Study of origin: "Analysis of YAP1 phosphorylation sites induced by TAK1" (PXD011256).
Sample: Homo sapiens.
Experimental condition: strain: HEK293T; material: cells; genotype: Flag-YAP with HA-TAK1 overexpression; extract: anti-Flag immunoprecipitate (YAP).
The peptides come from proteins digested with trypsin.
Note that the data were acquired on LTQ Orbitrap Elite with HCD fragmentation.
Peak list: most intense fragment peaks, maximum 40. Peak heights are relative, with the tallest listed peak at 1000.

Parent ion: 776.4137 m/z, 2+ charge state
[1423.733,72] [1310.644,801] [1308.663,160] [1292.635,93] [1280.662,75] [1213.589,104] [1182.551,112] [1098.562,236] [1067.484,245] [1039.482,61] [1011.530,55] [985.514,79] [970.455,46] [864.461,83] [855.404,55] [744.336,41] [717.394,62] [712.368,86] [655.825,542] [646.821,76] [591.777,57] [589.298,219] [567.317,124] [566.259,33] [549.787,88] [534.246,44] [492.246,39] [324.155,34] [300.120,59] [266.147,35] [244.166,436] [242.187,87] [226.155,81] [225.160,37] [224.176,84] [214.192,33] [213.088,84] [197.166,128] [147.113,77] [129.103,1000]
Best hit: KLPDSFFKPPEPK with a sodium ion in place of a proton (+21.982 Da) (unlocalised)
Confidence: fairly high, 90%
Protein: Transcriptional coactivator YAP1 (YAP1, P46937)
Taxon: Homo sapiens
Assigned peaks: y1-H2O 129.103 | y1 147.113 | int PD 213.088 | a2 214.192 | b2-H2O 224.176 | b2-NH3 225.160 | y2-H2O 226.155 | b2 242.187 | y2 244.166 | int PDS 300.120 | y4 492.246 | y9 2+ 549.787 | y5 589.298 | y11-H2O 2+ 646.821 | y11 2+ 655.825 | y12 2+ 712.368 | y6 717.394 | y7 864.461 | y8 1011.530 | y9 1098.562 | y10 1213.589 | a11 1280.662 | y11-H2O 1292.635 | b11 1308.663 | y11 1310.644 | y12 1423.733